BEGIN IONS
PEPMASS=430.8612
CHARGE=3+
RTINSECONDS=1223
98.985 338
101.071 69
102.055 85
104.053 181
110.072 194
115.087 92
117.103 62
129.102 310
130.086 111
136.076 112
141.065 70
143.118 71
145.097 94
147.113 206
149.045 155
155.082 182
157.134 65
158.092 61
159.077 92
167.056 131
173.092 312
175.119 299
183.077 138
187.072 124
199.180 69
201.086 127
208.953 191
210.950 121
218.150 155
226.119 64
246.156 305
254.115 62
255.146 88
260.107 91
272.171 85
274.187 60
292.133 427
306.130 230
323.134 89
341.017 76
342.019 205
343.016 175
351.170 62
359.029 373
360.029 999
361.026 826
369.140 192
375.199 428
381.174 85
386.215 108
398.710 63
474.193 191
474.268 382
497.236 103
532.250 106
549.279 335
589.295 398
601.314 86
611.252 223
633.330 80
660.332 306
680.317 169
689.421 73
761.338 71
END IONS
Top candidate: SRDDHMYNPR
Reliability: high, 99%
Mods: none
Explained intensity: 20%
Cleavages seen: 6 of 9
Species: Ectocarpus siliculosus
Order not shown by the fragments: S1-D4
Peak assignments: immonium M at 104.05, immonium H at 110.07, immonium Y at 136.08, y1-NH3 at 158.09, y1 at 175.12, y2-NH3 at 255.15, y2 at 272.17, b5^2 at 306.13, y3 at 386.22, b4 at 474.19, y4-NH3 at 532.25, y4 at 549.28, b5 at 611.25, y5 at 680.32

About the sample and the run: Material from Ectocarpus siliculosus was analysed. Conditions of this sample: strain: Ec32; material: histones from isolated nuclei; extract: acid-extracted histones, SDS-PAGE gel band, protease digest. Protease for the digest: trypsin. For these measurements the instrument was Q Exactive HF-X and fragmentation was done by HCD.